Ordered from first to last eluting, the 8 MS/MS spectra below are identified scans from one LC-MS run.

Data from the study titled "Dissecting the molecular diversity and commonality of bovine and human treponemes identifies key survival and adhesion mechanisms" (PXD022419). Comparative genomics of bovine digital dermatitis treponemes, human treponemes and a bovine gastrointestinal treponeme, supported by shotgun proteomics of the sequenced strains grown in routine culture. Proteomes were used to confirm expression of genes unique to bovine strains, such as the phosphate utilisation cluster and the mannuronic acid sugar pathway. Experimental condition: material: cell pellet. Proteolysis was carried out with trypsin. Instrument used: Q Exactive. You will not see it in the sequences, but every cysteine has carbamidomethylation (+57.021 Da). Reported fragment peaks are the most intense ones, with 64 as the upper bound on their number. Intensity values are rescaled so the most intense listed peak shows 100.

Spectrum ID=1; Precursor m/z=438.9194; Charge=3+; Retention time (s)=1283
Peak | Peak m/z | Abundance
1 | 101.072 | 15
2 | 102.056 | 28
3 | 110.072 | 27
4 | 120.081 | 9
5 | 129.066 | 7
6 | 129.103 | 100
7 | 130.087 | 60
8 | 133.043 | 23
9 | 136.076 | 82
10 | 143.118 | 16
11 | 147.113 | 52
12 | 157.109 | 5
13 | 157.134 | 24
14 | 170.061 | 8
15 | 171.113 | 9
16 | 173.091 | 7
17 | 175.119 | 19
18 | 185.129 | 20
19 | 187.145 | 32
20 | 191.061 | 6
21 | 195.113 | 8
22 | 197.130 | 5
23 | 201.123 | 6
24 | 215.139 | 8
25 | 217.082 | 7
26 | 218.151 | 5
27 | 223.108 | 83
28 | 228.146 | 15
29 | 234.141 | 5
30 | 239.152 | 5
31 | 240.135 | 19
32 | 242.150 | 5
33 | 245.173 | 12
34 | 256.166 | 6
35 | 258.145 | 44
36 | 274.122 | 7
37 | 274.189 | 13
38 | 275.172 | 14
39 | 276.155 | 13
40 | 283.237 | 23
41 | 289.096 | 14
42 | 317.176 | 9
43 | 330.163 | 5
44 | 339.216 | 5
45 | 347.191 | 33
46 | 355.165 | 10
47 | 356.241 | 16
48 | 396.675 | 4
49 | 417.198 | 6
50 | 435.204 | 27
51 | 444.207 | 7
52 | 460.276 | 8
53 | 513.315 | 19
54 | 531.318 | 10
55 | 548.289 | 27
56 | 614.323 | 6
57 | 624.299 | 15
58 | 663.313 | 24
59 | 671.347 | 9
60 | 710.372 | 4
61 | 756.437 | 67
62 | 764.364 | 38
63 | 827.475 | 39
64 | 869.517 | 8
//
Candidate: RAKEEGLALAEK (99%)
Peak annotations:
102.056 imm(E)
129.103 y1-H2O
130.087 y1-NH3
147.113 y1
228.146 b2
234.141 b4-H2O^2
242.150 int GLA
256.166 int ALA
258.145 y2-H2O
276.155 y2
330.163 y3-NH3
339.216 b3-NH3
347.191 y3
356.241 b3
444.207 int KEEG
460.276 y4
531.318 y5
614.323 b5
671.347 b6
Further peaks fit a co-eluting peptide: ITDLCQK (2+), giving b2 215.139, y2 275.172, y3 435.204, y4 548.289, y5 663.313, y6 764.364

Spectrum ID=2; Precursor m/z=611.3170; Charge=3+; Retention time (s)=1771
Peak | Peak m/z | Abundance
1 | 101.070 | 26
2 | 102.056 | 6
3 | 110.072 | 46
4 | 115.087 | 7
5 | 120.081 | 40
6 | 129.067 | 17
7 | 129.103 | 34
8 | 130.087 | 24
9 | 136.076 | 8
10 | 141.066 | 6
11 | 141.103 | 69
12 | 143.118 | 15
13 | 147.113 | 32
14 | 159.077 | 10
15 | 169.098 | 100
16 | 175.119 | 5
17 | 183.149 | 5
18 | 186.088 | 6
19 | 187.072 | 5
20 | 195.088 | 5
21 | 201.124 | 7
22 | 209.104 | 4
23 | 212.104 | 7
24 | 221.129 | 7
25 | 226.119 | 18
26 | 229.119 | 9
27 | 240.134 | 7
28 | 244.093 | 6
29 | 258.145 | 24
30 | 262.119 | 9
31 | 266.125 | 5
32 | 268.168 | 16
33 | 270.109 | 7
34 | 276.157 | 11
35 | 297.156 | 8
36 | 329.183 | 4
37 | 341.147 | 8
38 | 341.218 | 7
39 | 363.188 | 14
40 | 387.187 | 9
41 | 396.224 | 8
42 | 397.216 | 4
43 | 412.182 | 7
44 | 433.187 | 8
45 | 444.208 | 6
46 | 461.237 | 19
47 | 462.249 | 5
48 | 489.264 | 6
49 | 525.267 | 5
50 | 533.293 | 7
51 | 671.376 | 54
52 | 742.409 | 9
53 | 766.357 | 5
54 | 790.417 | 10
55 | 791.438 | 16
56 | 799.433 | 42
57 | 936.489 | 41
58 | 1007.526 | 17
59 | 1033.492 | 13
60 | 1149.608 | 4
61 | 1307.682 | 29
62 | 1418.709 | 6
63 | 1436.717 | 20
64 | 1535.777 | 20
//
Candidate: GAPAVEGTAAAHGAPLGQEK (99%)
Peak annotations:
101.070 a2
102.056 imm(E)
110.072 imm(H)
129.067 b2
129.103 y1-H2O
130.087 y1-NH3
141.066 int GT-H2O
141.103 int AP-CO
147.113 y1
159.077 int GT
169.098 int AP
186.088 int GQ
187.072 int EG
195.088 int HG
201.124 int VE-CO
209.104 int AH
226.119 b3
229.119 int VE
240.134 int APA
258.145 y2-H2O
266.125 int AHG
268.168 int PAV
276.157 y2
297.156 b4
387.187 y3-NH3
396.224 b5
444.208 y4-NH3
461.237 y4
525.267 b6
671.376 y6
742.409 y7
799.433 y8
936.489 y9
1007.526 y10
1033.492 b12
1149.608 y12
1307.682 y14
1418.709 y15-H2O
1436.717 y15
1535.777 y16

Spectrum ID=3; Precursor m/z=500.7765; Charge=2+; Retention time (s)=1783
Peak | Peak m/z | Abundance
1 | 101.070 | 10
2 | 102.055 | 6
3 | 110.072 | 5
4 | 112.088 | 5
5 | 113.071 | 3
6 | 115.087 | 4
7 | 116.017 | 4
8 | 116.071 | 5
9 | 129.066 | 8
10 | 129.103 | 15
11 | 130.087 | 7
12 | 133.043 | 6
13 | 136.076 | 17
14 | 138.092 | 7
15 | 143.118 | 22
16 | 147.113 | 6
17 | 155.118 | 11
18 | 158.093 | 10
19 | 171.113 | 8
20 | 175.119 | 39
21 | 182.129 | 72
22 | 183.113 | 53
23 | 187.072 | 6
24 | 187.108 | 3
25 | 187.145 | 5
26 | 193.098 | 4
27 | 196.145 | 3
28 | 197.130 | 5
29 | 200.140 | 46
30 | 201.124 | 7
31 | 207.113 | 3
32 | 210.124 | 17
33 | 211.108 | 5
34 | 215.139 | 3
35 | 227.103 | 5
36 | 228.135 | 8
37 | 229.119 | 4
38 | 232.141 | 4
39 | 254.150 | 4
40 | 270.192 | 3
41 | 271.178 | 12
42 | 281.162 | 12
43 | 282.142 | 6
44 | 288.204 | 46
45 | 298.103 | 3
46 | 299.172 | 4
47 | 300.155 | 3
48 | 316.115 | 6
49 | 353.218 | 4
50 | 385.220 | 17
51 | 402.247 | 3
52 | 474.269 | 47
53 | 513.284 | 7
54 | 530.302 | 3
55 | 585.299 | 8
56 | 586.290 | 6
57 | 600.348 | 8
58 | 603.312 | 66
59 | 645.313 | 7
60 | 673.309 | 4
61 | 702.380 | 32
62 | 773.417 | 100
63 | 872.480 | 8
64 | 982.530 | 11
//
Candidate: QVAVEGELR (99%)
Peak annotations:
101.070 a1
102.055 imm(E)
112.088 imm(R-NH3)
143.118 int VA-CO
158.093 y1-NH3
171.113 int VA
175.119 y1
187.072 int EG
200.140 a2
201.124 int VE-CO
210.124 b2-H2O
211.108 b2-NH3
228.135 b2
229.119 int VE
270.192 y2-H2O
271.178 a3
281.162 b3-H2O
282.142 b3-NH3
288.204 y2
298.103 int EGE-H2O
299.172 b3
300.155 int AVE
316.115 int EGE
474.269 y4
585.299 y5-H2O
586.290 y5-NH3
603.312 y5
702.380 y6
773.417 y7
872.480 y8

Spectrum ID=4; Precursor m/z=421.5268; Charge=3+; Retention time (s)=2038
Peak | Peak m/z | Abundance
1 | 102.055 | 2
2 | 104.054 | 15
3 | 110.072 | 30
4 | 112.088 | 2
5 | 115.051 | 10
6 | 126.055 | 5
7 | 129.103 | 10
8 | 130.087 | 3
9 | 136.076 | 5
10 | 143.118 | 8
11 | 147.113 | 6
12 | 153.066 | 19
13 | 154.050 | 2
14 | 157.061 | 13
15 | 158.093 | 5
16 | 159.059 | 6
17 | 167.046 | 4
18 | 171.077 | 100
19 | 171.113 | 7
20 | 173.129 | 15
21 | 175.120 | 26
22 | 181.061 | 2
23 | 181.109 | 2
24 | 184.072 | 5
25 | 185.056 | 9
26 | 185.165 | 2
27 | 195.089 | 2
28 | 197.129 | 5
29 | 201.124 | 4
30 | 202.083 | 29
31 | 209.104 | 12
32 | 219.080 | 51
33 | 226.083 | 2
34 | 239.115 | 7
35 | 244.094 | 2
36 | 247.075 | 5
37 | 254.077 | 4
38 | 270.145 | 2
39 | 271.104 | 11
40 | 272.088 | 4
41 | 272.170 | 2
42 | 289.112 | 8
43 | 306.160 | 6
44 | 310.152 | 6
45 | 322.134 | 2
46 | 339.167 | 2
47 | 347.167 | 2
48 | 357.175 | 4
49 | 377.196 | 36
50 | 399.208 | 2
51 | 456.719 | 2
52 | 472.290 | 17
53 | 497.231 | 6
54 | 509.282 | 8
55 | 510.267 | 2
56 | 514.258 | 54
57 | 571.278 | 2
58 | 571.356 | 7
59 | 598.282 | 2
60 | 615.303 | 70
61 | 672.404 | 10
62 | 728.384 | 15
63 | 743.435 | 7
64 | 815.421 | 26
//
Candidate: DMSNSLTHAMR (99%)
Peak annotations:
104.054 imm(M)
110.072 imm(H)
112.088 imm(R-NH3)
158.093 y1-NH3
173.129 int SL-CO
175.120 y1
181.109 int HA-CO
184.072 int SN-H2O
201.124 int SL
202.083 int SN
209.104 int HA
219.080 a2
239.115 int TH
247.075 b2
271.104 int SNS-H2O
289.112 int SNS
306.160 y2
310.152 int THA
377.196 y3
399.208 y7-H2O^2
456.719 y8-NH3^2
497.231 y4-NH3
514.258 y4
598.282 y5-NH3
615.303 y5
728.384 y6
815.421 y7

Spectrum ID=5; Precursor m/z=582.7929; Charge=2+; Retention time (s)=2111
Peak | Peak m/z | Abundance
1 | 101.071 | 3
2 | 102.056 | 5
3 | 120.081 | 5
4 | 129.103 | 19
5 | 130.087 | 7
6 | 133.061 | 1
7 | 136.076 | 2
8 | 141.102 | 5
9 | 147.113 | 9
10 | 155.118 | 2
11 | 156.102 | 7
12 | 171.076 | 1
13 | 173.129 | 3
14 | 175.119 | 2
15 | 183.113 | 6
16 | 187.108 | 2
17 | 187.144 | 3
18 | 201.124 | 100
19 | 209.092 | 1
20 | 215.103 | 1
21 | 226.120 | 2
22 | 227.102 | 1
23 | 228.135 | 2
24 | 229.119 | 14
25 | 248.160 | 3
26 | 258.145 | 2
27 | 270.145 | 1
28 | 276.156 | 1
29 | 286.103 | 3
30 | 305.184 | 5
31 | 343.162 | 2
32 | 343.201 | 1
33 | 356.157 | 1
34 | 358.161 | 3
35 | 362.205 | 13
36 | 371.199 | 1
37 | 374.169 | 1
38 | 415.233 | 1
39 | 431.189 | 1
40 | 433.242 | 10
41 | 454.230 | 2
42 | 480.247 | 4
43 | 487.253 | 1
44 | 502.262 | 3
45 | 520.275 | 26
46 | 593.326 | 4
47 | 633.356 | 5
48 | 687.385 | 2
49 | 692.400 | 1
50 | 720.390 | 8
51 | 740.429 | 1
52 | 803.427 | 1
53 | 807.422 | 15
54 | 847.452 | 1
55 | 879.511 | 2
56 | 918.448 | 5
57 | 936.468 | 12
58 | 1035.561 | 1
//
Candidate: DIESSISAGGTK (99%)
Peak annotations:
102.056 imm(E)
129.103 y1-H2O
130.087 y1-NH3
147.113 y1
201.124 a2
229.119 b2
248.160 y2
305.184 y3
358.161 b3
362.205 y4
415.233 y5-H2O
433.242 y5
502.262 y6-H2O
520.275 y6
633.356 y7
720.390 y8
807.422 y9
918.448 y10-H2O
936.468 y10
Further peaks fit a co-eluting peptide: KDVQVLGFEK (2+), giving y2 276.156, b3 343.201, y4 480.247, y6 692.400, b7 740.429

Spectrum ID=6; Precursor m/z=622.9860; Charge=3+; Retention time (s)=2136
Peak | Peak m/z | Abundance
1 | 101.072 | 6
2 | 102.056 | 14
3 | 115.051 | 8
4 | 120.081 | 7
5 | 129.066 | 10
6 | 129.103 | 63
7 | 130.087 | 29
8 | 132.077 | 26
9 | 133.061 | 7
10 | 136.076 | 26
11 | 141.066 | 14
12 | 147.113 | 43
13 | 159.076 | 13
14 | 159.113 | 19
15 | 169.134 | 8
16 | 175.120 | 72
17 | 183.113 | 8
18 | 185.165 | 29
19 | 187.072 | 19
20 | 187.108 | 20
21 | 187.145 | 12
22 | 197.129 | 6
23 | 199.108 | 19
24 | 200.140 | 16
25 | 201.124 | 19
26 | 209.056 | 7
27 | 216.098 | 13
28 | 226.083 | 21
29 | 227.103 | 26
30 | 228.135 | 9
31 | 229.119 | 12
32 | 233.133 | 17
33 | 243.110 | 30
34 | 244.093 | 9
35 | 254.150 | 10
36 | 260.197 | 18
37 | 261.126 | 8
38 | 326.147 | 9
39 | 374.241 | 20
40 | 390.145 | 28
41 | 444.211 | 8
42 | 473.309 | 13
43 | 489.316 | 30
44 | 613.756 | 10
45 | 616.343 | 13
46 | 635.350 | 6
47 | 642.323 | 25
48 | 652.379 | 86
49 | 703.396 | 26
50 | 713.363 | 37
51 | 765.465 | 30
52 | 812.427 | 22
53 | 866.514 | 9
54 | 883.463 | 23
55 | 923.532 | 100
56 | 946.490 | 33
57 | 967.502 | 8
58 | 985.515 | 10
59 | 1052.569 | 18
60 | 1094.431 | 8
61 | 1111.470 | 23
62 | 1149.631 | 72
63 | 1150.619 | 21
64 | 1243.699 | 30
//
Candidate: NQM(ox)ITNPEGTIYSVKR (99%)
Peak annotations:
101.072 imm(Q)
102.056 imm(E)
136.076 imm(Y)
175.120 y1
226.083 b2-NH3
243.110 b2
326.147 b3-CH4SO
390.145 b3
489.316 y4
635.350 y5-NH3
652.379 y5
765.465 y6
866.514 y7
923.532 y8
1052.569 y9
1149.631 y10
Further peaks fit a co-eluting peptide: QRIEDAVATLK (2+), giving y1 147.113, y2 260.197, b5 642.323, b6 713.363, b7 812.427, b8 883.463

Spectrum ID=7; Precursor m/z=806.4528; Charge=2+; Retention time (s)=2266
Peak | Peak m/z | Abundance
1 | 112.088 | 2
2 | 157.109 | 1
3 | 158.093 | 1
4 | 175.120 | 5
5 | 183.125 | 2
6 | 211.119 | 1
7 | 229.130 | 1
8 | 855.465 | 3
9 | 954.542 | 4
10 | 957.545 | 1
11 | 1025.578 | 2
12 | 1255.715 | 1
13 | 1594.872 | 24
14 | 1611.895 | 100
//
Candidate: RAELNASLVAQNVAR (90%)
Peak annotations:
112.088 imm(R-NH3)
157.109 y1-H2O
158.093 y1-NH3
175.120 y1
211.119 b2-NH3
229.130 y2-NH3
855.465 b8
954.542 b9
957.545 y9
1025.578 b10
1255.715 y12
1611.895 parent

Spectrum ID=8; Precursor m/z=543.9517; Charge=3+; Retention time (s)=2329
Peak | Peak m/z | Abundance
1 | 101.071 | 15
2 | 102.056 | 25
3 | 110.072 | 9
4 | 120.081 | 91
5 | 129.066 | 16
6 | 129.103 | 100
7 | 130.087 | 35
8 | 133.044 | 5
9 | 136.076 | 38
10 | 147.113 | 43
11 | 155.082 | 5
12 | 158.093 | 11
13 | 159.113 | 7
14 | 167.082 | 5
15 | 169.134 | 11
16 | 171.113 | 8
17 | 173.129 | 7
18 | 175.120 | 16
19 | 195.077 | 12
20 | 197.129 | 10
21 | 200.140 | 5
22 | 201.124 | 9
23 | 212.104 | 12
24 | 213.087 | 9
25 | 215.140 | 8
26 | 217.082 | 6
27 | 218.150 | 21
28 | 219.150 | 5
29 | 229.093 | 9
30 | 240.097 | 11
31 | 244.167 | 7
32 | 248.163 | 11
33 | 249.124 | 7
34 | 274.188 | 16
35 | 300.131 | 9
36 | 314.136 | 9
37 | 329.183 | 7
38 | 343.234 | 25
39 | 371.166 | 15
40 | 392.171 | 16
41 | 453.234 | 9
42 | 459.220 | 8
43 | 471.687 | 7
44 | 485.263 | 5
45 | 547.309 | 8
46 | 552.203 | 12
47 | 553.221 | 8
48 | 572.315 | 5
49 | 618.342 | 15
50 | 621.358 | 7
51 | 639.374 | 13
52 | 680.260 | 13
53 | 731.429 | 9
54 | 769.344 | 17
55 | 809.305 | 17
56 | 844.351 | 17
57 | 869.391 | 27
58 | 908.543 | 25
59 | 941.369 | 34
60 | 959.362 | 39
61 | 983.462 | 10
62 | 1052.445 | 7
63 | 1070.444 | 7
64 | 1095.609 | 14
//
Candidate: QEPTDAEKLASLEAK (90%)
Peak annotations:
101.071 a1
102.056 imm(E)
129.103 y1-H2O
130.087 y1-NH3
147.113 y1
200.140 y2-H2O
201.124 y2-NH3
218.150 y2
240.097 b2-H2O
329.183 y3-H2O
547.309 y5
553.221 b5-H2O
618.342 y6
731.429 y7
Further peaks fit a co-eluting peptide: NNAAATYLEQCGCR (3+), giving y1 175.120, b2 229.093, b3 300.131, b4 371.166, y3 392.171, y4 552.203, y5 680.260, y6 809.305